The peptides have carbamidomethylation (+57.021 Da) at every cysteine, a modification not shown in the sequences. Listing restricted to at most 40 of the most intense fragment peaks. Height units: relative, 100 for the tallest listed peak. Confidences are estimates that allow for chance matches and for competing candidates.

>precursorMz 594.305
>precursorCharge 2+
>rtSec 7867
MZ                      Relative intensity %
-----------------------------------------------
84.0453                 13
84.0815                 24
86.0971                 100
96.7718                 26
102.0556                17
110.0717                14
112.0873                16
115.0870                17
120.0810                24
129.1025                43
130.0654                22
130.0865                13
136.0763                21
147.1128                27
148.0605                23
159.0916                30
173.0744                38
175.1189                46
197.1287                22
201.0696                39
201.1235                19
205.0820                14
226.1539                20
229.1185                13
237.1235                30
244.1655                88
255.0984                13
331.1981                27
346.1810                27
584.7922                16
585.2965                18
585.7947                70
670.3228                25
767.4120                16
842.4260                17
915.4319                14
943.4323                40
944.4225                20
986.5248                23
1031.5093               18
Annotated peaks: imm(L/I) at 86.0971, precursor-NH3++ at 585.7947, y1 at 175.1189, imm(W) at 159.0916, y3 at 346.1810, precursor-H2O++ at 585.2965, y8 at 1031.5093, imm(E) at 102.0556, b6 at 842.4260, imm(R-NH3) at 112.0873, imm(E-H2O) at 84.0453
Candidate sequences: {"RLWWAEGNR": "highly likely, 90%"}
PTMs: none
Molecular formula: C54H78N18O13
Explained intensity: 34%
Bonds covered: 3 of 8
Observed mass: 1186.595 Da
Order taken from the database: L2-E6, G7-N8

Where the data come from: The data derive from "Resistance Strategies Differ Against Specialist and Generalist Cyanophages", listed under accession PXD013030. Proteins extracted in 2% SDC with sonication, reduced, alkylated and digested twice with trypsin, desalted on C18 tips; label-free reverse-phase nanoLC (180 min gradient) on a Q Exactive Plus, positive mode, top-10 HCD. Sample conditions: organism: Synechococcus; treatment: cyanophage infection. Digestion protease: trypsin. For these spectra the fragmentation method was HCD.